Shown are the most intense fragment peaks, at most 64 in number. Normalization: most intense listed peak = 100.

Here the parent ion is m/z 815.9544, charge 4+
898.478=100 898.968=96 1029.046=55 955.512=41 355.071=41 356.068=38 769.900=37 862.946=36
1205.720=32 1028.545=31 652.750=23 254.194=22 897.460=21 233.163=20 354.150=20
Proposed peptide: VGPVPVLVMSLLFIASVFMLHIWGKYTRS
ID confidence: 0.60
Alternative assignments: none close
Measured neutral mass: 3259.788 Da
Marked peaks: y15++ (898.478), y17++ M+1 (1029.046), y12++ (769.900), y14++ (862.946), b12 (1205.720), y17++ (1028.545), y7 (897.460)

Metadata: Organism(s): Cricetulus griseus. The protease used was trypsin. Fragment spectra were generated by HCD and measured on Orbitrap Eclipse.